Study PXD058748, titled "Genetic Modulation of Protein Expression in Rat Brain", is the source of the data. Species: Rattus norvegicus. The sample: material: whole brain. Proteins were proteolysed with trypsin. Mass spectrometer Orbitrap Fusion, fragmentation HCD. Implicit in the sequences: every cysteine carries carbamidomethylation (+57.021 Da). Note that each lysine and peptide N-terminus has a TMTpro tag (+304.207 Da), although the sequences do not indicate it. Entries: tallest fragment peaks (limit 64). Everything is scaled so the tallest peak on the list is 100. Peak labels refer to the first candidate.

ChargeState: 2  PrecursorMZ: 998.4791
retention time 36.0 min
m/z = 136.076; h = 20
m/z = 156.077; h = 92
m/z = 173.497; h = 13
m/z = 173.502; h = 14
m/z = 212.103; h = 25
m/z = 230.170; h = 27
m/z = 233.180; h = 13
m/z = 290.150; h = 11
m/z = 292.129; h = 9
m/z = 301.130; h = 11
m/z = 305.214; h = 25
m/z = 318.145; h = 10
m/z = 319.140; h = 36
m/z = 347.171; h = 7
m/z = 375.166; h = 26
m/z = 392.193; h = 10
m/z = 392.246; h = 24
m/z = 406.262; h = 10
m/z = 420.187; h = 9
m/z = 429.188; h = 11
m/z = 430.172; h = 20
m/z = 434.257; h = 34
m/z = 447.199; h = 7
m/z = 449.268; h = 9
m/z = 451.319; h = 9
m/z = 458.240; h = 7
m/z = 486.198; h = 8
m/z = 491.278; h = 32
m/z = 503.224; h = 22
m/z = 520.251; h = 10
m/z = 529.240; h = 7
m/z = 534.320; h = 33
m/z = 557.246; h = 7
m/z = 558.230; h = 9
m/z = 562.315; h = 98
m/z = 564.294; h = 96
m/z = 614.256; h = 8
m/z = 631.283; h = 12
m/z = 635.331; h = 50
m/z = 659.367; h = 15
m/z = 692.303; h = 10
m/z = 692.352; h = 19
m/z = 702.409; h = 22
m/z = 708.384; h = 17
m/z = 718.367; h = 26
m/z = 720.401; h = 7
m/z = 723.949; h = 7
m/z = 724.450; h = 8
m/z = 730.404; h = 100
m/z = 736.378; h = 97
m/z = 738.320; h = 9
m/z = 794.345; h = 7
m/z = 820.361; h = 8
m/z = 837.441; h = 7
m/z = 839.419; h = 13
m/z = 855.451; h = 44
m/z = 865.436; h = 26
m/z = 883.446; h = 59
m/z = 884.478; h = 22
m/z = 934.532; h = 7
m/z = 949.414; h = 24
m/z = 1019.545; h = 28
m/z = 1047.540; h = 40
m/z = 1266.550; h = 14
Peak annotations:
| m/z | ion |
|---|---|
| 156.077 | y1 |
| 319.140 | y2 |
| 447.199 | y3 |
| 738.320 | y5 |
| 949.414 | y7 |
| 1266.550 | y10 |
| 434.257 | b1 |
| 491.278 | b2 |
| 562.315 | b3 |
| 659.367 | b4 |
| 730.404 | b5 |
| 884.478 | b7 |
| 1047.540 | b8 |
| 301.130 | y2-H2O |
| 429.188 | y3-H2O |
| 430.172 | y3-NH3 |
| 557.246 | y4-H2O |
| 558.230 | y4-NH3 |
| 406.262 | a1 |
| 534.320 | a3 |
| 702.409 | a5 |
| 1019.545 | a8 |
| 212.103 | internal PN |
| 292.129 | internal YQ |
| 318.145 | internal PGY |
| 375.166 | internal YPN |
| 420.187 | internal YQQ |
| 503.224 | internal PNYQ |
| 529.240 | internal PGYPN |
| 631.283 | internal PNYQQ |
| 692.303 | internal PGYPNY |
| 794.345 | internal PNYQQY |
| 136.076 | imm. Y |
| 305.214 | cleaved tag |
Candidate sequences:
  EGAPAPGYPNYQQYH | 0.99
Chemical formula: C85[13C]7H127N21[15N]2O27; Calculated mass: 1994.9447 Da; Share of listed intensity explained: 56%; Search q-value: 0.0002; Measured neutral mass: 1994.944 Da; Residues whose order the peaks leave open: P6-G7, P9-N10, Y11-Q12